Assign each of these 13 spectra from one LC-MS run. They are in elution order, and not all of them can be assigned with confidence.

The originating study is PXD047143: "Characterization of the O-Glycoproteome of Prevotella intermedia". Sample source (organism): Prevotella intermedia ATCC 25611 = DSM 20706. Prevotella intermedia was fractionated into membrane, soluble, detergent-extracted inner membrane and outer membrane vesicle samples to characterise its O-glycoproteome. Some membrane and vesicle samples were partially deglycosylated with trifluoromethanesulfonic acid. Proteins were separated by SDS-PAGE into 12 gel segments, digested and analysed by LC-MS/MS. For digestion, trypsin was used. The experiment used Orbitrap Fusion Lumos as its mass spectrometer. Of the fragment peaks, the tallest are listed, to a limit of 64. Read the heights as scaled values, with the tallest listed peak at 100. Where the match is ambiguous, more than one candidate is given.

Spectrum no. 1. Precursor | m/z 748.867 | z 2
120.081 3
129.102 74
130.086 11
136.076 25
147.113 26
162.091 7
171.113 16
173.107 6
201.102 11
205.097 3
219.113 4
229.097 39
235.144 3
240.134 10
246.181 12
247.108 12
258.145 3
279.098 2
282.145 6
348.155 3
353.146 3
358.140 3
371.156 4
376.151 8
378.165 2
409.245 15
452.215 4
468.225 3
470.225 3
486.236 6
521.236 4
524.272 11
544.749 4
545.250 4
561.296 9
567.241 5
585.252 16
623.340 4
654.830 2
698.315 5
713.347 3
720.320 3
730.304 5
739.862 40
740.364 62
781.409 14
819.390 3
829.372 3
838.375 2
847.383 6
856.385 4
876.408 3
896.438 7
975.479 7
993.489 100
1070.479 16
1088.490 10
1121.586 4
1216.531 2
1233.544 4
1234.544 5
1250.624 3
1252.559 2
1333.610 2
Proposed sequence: (ac)-FGEKPDGTVDYVK
Estimated confidence: strong, 85%
Alternative assignments: anything else (very weak, 15%)
Explained peaks: 120.081 (imm F), 129.102 (y1-H2O), 130.086 (y1-NH3), 136.076 (imm Y), 147.113 (y1), 162.091 (a1), 219.113 (a2), 229.097 (b2-H2O), 240.134 (internal EK-H2O), 246.181 (y2), 247.108 (b2), 258.145 (internal EK), 279.098 (internal DY), 348.155 (a3), 358.140 (b3-H2O), 371.156 (internal PDGT), 376.151 (b3), 378.165 (internal VDY), 409.245 (y3), 470.225 (internal EKPD), 486.236 (b4-H2O), 524.272 (y4), 544.749 (b10^2), 545.250 (b10^2 13C), 561.296 (y10^2), 585.252 (internal PDGTVD), 623.340 (y5), 698.315 (b6-H2O), 739.862 (p-H2O^2), 740.364 (p-H2O^2 13C), 781.409 (y7), 856.385 (b8-H2O), 896.438 (y8), 975.479 (y9-H2O), 993.489 (y9), 1070.479 (b10-H2O), 1088.490 (b10), 1121.586 (y10), 1233.544 (b11-H2O), 1234.544 (b11-H2O 13C), 1250.624 (y11)

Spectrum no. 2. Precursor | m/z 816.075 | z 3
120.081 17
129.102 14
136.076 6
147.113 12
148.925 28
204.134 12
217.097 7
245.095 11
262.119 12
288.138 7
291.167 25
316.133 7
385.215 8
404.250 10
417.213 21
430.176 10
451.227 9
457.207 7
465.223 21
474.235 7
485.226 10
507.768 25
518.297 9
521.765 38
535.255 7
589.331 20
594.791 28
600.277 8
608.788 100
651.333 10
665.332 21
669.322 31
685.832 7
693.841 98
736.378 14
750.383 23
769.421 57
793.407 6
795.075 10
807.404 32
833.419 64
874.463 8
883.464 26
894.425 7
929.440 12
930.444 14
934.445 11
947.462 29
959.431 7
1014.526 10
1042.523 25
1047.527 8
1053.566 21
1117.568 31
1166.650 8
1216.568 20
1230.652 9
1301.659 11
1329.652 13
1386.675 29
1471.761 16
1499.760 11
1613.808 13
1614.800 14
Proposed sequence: unassigned

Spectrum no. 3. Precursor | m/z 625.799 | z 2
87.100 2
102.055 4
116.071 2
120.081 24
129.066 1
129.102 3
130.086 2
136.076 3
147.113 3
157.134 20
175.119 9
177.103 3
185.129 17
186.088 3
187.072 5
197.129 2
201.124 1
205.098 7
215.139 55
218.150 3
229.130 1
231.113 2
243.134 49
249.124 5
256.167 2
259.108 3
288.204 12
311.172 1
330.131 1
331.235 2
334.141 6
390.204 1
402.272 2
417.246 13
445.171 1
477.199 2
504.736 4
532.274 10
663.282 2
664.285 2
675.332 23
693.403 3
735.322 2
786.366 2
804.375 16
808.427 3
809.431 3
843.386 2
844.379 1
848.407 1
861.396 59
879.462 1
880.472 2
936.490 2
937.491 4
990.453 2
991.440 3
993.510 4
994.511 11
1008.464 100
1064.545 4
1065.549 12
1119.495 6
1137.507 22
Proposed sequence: IEFGEE(me)DELR
Estimated confidence: strong, 90%
Explained peaks: 102.055 (imm E), 120.081 (imm F), 175.119 (y1), 177.103 (internal FG-CO), 187.072 (internal GE), 205.098 (internal FG), 215.139 (a2), 243.134 (b2), 288.204 (y2), 330.131 (internal GEE(me)), 334.141 (internal EFG), 390.204 (b3), 417.246 (y3), 477.199 (internal FGEE(me)), 504.736 (y8^2), 532.274 (y4), 675.332 (y5), 786.366 (y6-H2O), 804.375 (y6), 843.386 (y7-H2O), 861.396 (y7), 990.453 (y8-H2O), 991.440 (y8-NH3), 1008.464 (y8), 1119.495 (y9-H2O), 1137.507 (y9)

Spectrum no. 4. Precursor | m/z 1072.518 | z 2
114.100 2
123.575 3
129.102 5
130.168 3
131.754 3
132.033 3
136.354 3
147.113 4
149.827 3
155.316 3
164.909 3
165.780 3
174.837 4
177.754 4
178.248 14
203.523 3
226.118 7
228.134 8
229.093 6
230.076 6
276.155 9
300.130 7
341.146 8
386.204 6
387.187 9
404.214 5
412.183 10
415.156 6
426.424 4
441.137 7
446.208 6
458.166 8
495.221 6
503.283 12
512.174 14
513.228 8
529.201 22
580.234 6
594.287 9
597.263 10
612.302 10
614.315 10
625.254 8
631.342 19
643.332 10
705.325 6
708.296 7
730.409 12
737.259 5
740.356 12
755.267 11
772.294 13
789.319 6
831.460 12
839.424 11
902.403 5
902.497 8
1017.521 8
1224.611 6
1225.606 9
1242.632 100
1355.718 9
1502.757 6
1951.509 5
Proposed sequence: no confident match

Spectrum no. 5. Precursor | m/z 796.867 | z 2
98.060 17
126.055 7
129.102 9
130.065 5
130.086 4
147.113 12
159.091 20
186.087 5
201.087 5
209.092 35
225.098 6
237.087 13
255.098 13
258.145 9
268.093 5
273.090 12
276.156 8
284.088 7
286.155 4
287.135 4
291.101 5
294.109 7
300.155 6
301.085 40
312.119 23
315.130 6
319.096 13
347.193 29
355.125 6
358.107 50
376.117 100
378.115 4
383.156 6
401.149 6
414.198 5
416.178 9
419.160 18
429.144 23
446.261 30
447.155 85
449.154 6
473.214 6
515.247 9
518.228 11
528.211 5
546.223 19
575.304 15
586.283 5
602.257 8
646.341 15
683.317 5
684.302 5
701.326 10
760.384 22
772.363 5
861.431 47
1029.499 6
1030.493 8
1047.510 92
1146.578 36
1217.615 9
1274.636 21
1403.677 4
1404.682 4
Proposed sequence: (ac)-M(ox)EGAVWTNAEVAEK
Estimated confidence: strong, 85%
Alternative assignments: anything else (very weak, 15%)
Explained peaks: 129.102 (y1-H2O), 130.086 (y1-NH3), 147.113 (y1), 159.091 (imm W), 186.087 (internal NA), 201.087 (internal AE), 255.098 (b2-CH4SO), 258.145 (y2-H2O), 276.156 (y2), 286.155 (internal VW), 287.135 (internal TNA), 291.101 (a2), 300.155 (internal AEV), 301.085 (b2-H2O), 312.119 (b3-CH4SO), 315.130 (internal NAE), 319.096 (b2), 347.193 (y3), 358.107 (b3-H2O), 376.117 (b3), 383.156 (b4-CH4SO), 414.198 (internal NAEV), 416.178 (internal TNAE), 419.160 (a4), 429.144 (b4-H2O), 446.261 (y4), 447.155 (b4), 473.214 (internal WTNA), 518.228 (a5), 528.211 (b5-H2O), 546.223 (b5), 575.304 (y5), 646.341 (y6), 760.384 (y7), 861.431 (y8), 1029.499 (y9-H2O), 1030.493 (y9-NH3), 1047.510 (y9), 1146.578 (y10), 1217.615 (y11), 1274.636 (y12), 1403.677 (y13), 1404.682 (y13 13C)

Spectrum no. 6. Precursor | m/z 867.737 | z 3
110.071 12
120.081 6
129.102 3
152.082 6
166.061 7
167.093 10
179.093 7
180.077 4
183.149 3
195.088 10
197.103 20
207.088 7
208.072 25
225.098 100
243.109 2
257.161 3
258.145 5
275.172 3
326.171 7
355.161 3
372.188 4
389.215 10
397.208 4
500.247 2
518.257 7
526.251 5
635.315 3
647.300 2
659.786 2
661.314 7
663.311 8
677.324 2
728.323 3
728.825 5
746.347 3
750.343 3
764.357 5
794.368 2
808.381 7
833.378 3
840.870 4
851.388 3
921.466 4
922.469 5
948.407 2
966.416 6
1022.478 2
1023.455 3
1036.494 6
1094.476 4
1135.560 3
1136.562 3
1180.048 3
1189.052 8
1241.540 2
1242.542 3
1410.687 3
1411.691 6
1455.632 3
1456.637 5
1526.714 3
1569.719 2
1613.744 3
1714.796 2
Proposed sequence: no reliable match

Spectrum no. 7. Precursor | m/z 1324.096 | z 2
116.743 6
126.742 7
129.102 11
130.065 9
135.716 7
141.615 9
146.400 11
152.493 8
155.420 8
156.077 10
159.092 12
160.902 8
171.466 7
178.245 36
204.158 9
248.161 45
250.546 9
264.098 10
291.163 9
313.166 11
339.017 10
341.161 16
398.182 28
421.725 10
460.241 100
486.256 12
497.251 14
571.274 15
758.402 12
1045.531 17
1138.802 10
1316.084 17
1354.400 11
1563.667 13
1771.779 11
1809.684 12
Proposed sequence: (+26)-QWGVQC(cam)TGEYTHEWTGLQPDTK
Estimated confidence: weak, 40%
Alternative assignments: anything else (weak, 60%)
Explained peaks: 129.102 (y1-H2O), 159.092 (imm W), 248.161 (y2), 313.166 (a2), 341.161 (b2), 398.182 (b3), 460.241 (y4), 497.251 (b4), 571.274 (y5-NH3), 758.402 (y7), 1045.531 (y9)

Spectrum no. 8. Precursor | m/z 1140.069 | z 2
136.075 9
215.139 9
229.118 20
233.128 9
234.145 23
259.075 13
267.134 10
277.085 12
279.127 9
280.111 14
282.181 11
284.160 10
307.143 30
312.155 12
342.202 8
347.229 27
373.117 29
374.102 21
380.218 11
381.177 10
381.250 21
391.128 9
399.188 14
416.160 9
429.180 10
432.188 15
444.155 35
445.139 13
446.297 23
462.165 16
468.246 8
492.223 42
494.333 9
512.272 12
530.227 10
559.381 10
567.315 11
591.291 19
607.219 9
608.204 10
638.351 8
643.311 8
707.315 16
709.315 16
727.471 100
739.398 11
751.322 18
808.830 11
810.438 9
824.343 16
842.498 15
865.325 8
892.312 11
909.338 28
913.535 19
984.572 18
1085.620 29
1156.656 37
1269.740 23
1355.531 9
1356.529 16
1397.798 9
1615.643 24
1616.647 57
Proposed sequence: EM(ox)NAYQQQLATAADPALVISK selected as M+1
Estimated confidence: weak, 40%
Alternative assignments: EM(ox)NAYQ(deam)QQLATAADPALVISK (very weak, 25%); EM(ox)NAYQQ(deam)QLATAADPALVISK (very weak, 25%)
Explained peaks under the best match: 136.075 (imm Y), 234.145 (y2), 259.075 (b2-H2O), 277.085 (b2), 282.181 (internal PAL), 347.229 (y3), 373.117 (b3-H2O), 374.102 (b3-NH3), 381.250 (internal PALV), 391.128 (b3), 444.155 (b4-H2O), 445.139 (b4-NH3), 446.297 (y4), 462.165 (b4), 494.333 (internal PALVI), 559.381 (y5), 607.219 (b5-H2O), 608.204 (b5-NH3), 727.471 (y7), 842.498 (y8), 913.535 (y9), 984.572 (y10), 1085.620 (y11), 1156.656 (y12), 1269.740 (y13), 1397.798 (y14)

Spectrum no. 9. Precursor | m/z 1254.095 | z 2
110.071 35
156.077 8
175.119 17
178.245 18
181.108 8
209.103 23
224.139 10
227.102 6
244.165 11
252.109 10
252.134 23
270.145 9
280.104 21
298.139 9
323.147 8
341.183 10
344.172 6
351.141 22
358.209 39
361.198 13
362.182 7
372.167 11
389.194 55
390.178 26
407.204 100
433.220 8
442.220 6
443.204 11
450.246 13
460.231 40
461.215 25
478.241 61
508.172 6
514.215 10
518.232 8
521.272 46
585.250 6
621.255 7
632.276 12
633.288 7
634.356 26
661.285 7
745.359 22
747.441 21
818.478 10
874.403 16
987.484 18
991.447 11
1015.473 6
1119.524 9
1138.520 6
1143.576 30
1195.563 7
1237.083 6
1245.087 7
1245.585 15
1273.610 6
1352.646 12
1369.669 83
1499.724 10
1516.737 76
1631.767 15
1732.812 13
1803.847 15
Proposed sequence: (ac)-LNHAPEATDFPEGVIELNNNDR
Estimated confidence: strong, 85%
Alternative assignments: anything else (very weak, 15%)
Explained peaks: 110.071 (imm H), 175.119 (y1), 181.108 (internal HA-CO), 209.103 (internal HA), 227.102 (internal PE), 252.109 (internal NH), 252.134 (b2-H2O), 270.145 (b2), 298.139 (internal APE), 323.147 (internal NHA), 389.194 (b3-H2O), 390.178 (b3-NH3), 407.204 (b3), 450.246 (a4), 460.231 (b4-H2O), 461.215 (b4-NH3), 478.241 (b4), 514.215 (internal PEATD), 518.232 (y4), 632.276 (y5), 661.285 (internal PEATDF), 745.359 (y6), 874.403 (y7), 987.484 (y8), 991.447 (b9), 1015.473 (y18^2), 1119.524 (y20^2), 1138.520 (b10), 1143.576 (y10), 1245.087 (p-H2O^2), 1245.585 (p-NH3^2), 1352.646 (y12-NH3), 1369.669 (y12), 1499.724 (y13-NH3), 1516.737 (y13), 1631.767 (y14), 1732.812 (y15), 1803.847 (y16)

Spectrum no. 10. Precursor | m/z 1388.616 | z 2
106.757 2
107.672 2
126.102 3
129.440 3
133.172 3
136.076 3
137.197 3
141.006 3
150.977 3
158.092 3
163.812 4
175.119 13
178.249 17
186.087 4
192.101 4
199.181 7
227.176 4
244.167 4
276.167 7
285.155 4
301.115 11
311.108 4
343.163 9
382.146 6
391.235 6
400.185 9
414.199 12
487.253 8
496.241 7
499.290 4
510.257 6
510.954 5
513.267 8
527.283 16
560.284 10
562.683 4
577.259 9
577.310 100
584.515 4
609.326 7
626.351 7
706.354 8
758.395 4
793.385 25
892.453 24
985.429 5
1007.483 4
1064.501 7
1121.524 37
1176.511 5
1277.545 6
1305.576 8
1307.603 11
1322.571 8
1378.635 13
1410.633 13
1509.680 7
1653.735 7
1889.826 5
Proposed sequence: IIDNAVM(ox)NGYC(cam)VAW(diox)GGDVSEPGFTR
Estimated confidence: moderate, 70%
Alternative assignments: anything else (very weak, 30%)
Explained peaks: 136.076 (imm Y), 158.092 (y1-NH3), 175.119 (y1), 186.087 (internal NA), 199.181 (a2), 227.176 (b2), 276.167 (y2), 285.155 (internal NAV), 301.115 (internal DNA), 343.163 (internal IDN), 400.185 (internal DNAV), 414.199 (internal IDNA), 499.290 (a5), 510.257 (b5-NH3), 527.283 (b5), 560.284 (y5-NH3), 577.310 (y5), 609.326 (b6-NH3), 626.351 (b6), 706.354 (y6), 793.385 (y7), 892.453 (y8), 1007.483 (y9), 1064.501 (y10), 1121.524 (y11), 1322.571 (y12-NH3), 1410.633 (y13), 1889.826 (y17)

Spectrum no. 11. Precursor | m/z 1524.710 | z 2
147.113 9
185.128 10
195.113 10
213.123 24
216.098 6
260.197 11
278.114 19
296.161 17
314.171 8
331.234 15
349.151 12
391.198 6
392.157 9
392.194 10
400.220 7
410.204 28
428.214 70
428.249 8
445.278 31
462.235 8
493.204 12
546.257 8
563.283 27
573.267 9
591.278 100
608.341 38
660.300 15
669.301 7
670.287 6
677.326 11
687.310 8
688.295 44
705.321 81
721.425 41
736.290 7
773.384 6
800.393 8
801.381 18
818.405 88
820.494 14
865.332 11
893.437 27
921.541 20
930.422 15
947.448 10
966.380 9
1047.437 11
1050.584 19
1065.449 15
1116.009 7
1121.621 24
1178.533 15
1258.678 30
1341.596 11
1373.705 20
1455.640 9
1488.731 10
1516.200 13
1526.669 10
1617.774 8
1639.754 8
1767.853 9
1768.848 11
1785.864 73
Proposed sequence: (+26)-VSTNYNIESNDPAEDDHAETVLYNALK
Estimated confidence: strong, 90%
Explained peaks: 147.113 (y1), 185.128 (a2), 195.113 (b2-H2O), 213.123 (b2), 216.098 (internal TN), 260.197 (y2), 278.114 (internal NY), 296.161 (b3-H2O), 314.171 (b3), 331.234 (y3), 349.151 (internal YNA), 391.198 (internal YNI), 392.157 (internal NYN), 400.220 (a4), 410.204 (b4-H2O), 428.214 (b4), 428.249 (y4-NH3), 445.278 (y4), 462.235 (internal LYNA), 493.204 (internal TNYN), 563.283 (a5), 573.267 (b5-H2O), 591.278 (b5), 608.341 (y5), 677.326 (a6), 687.310 (b6-H2O), 688.295 (b6-NH3), 705.321 (b6), 721.425 (y6), 800.393 (b7-H2O), 801.381 (b7-NH3), 818.405 (b7), 820.494 (y7), 893.437 (y16^2), 921.541 (y8), 930.422 (b8-NH3), 947.448 (b8), 1050.584 (y9), 1116.009 (y20^2), 1121.621 (y10), 1258.678 (y11), 1373.705 (y12), 1488.731 (y13), 1516.200 (p-NH3^2), 1617.774 (y14), 1767.853 (y16-H2O), 1768.848 (y16-NH3), 1785.864 (y16)

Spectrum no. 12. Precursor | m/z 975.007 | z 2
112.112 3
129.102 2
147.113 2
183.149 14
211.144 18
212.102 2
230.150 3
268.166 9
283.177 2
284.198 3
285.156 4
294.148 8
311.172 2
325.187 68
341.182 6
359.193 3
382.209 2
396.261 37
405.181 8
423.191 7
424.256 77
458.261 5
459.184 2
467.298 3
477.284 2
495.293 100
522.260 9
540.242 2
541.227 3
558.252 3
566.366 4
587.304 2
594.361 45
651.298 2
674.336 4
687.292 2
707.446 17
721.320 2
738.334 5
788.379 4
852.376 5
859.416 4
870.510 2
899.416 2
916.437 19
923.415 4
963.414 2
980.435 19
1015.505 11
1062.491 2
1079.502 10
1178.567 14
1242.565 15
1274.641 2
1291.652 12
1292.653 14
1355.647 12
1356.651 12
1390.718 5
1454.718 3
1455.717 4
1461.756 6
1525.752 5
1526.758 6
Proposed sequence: (+26)-LAGGVAVLYVGANSEVEM(ox)K
Estimated confidence: strong, 90%
Explained peaks: 112.112 (a1), 129.102 (y1-H2O), 147.113 (y1), 183.149 (a2), 211.144 (b2), 230.150 (y2-CH4SO), 268.166 (b3), 284.198 (internal AVL), 285.156 (internal AGGV), 294.148 (y2), 325.187 (b4), 359.193 (y3-CH4SO), 396.261 (a5), 405.181 (y3-H2O), 423.191 (y3), 424.256 (b5), 458.261 (y4-CH4SO), 467.298 (a6), 477.284 (b6-H2O), 495.293 (b6), 522.260 (y4), 566.366 (a7), 587.304 (y5-CH4SO), 594.361 (b7), 651.298 (y5), 674.336 (y6-CH4SO), 707.446 (b8), 738.334 (y6), 788.379 (y7-CH4SO), 852.376 (y7), 859.416 (y8-CH4SO), 870.510 (b9), 916.437 (y9-CH4SO), 923.415 (y8), 963.414 (y9-NH3), 980.435 (y9), 1015.505 (y10-CH4SO), 1079.502 (y10), 1178.567 (y11-CH4SO), 1242.565 (y11), 1291.652 (y12-CH4SO), 1292.653 (y12-CH4SO 13C), 1355.647 (y12), 1356.651 (y12 13C), 1390.718 (y13-CH4SO), 1454.718 (y13), 1455.717 (y13 13C), 1461.756 (y14-CH4SO), 1525.752 (y14), 1526.758 (y14 13C)

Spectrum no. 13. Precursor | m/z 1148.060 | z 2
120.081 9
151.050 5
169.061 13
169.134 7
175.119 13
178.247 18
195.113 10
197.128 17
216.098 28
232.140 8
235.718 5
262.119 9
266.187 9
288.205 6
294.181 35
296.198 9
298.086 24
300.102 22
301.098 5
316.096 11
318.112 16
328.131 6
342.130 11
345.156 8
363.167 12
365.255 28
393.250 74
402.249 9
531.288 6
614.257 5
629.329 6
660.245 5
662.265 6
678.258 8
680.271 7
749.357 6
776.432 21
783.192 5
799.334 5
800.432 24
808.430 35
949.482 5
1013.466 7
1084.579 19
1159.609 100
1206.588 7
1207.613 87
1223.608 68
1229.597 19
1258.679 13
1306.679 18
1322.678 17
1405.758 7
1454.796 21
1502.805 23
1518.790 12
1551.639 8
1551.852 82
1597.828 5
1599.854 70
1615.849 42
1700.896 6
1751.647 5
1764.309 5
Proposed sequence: (ac)-GSMFNTPPVVPIYTAM(ox)ENLR
Estimated confidence: strong, 85%
Alternative assignments: anything else (very weak, 15%)
Explained peaks: 120.081 (imm F), 169.061 (b2-H2O), 175.119 (y1), 288.205 (y2), 294.181 (internal PPV), 296.198 (internal PVV), 300.102 (b3-H2O), 318.112 (b3), 345.156 (internal FNT-H2O), 363.167 (internal FNT), 393.250 (internal PPVV), 402.249 (y3), 531.288 (y4), 662.265 (b6-H2O), 680.271 (b6), 749.357 (y6), 776.432 (y14-CH4SO^2), 808.430 (y14^2), 1013.466 (y8), 1159.609 (y10-CH4SO), 1206.588 (y10-NH3), 1223.608 (y10), 1258.679 (y11-CH4SO), 1322.678 (y11), 1454.796 (y13-CH4SO), 1518.790 (y13), 1551.852 (y14-CH4SO), 1597.828 (y14-H2O), 1615.849 (y14)